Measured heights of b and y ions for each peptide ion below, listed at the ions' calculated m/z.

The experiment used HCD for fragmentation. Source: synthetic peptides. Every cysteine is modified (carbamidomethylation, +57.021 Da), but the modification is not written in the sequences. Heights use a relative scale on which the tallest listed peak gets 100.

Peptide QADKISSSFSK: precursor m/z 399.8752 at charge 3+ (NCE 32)
<pre>
mass:147.113, height:37, ion:y1+
mass:191.110, height:1, ion:y3++
mass:200.103, height:3, ion:b2+
mass:222.116, height:1, ion:b4++
mass:234.145, height:100, ion:y2+
mass:234.626, height:2, ion:y4++
mass:278.142, height:1, ion:y5++
mass:315.130, height:2, ion:b3+
mass:321.658, height:1, ion:y6++
mass:322.174, height:1, ion:b6++
mass:378.200, height:1, ion:y7++
mass:381.213, height:46, ion:y3+
mass:442.248, height:6, ion:y8++
mass:443.225, height:10, ion:b4+
mass:468.245, height:50, ion:y4+
mass:482.740, height:1, ion:b9++
mass:499.761, height:5, ion:y9++
mass:526.256, height:3, ion:b10++
mass:535.280, height:3, ion:y10++
mass:555.277, height:51, ion:y5+
mass:642.309, height:79, ion:y6+
mass:730.373, height:1, ion:b7+
mass:755.393, height:18, ion:y7+
mass:883.488, height:1, ion:y8+
mass:998.515, height:1, ion:y9+
</pre>

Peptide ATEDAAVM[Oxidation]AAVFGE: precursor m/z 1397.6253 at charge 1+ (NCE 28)
<pre>
mass:352.150, height:7, ion:y3+
mass:417.162, height:8, ion:b4+
mass:451.219, height:3, ion:y4+
mass:488.199, height:12, ion:b5+
mass:522.256, height:3, ion:y5+
mass:559.236, height:41, ion:b6+
mass:593.293, height:5, ion:y6+
mass:658.304, height:51, ion:b7+
mass:740.328, height:23, ion:y7+
mass:805.340, height:52, ion:b8+
mass:839.397, height:7, ion:y8+
mass:876.377, height:78, ion:b9+
mass:947.414, height:100, ion:b10+
mass:1046.482, height:52, ion:b11+
mass:1193.551, height:16, ion:b12+
mass:1250.572, height:4, ion:b13+
</pre>

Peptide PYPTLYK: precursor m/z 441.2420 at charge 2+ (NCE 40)
<pre>
mass:147.113, height:100, ion:y1+
mass:261.123, height:30, ion:b2+
mass:310.176, height:65, ion:y2+
mass:423.260, height:19, ion:y3+
mass:524.308, height:20, ion:y4+
mass:621.361, height:42, ion:y5+
</pre>

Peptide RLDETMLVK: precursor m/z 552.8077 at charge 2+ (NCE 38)
<pre>
mass:147.113, height:42, ion:y1+
mass:246.181, height:19, ion:y2+
mass:270.192, height:2, ion:b2+
mass:308.158, height:2, ion:b5++
mass:359.265, height:3, ion:y3+
mass:385.219, height:17, ion:b3+
mass:490.306, height:1, ion:y4+
mass:514.262, height:13, ion:b4+
mass:615.310, height:47, ion:b5+
mass:720.396, height:1, ion:y6+
mass:746.350, height:100, ion:b6+
mass:835.423, height:1, ion:y7+
mass:859.434, height:69, ion:b7+
mass:958.503, height:10, ion:b8+
</pre>

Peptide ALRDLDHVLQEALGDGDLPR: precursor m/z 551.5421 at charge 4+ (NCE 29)
<pre>
mass:175.119, height:6, ion:y1+
mass:185.128, height:3, ion:b2+
mass:272.172, height:21, ion:y2+
mass:336.669, height:2, ion:y6++
mass:385.256, height:27, ion:y3+
mass:411.217, height:13, ion:b7++
mass:421.722, height:5, ion:y8++
mass:460.751, height:19, ion:b8++
mass:500.283, height:11, ion:y4+
mass:517.293, height:19, ion:b9++
mass:545.609, height:4, ion:y15+++
mass:557.304, height:40, ion:y5+
mass:581.322, height:45, ion:b10++
mass:583.304, height:2, ion:y16+++
mass:645.844, height:100, ion:b11++
mass:672.331, height:24, ion:y6+
mass:681.362, height:89, ion:b12++
mass:684.367, height:6, ion:b6+
mass:729.353, height:65, ion:y7+
mass:737.904, height:5, ion:b13++
mass:821.426, height:5, ion:b7+
mass:823.928, height:2, ion:b15++
mass:842.437, height:16, ion:y8+
mass:852.439, height:2, ion:b16++
mass:909.953, height:2, ion:b17++
mass:920.495, height:10, ion:b8+
mass:1033.579, height:8, ion:b9+
</pre>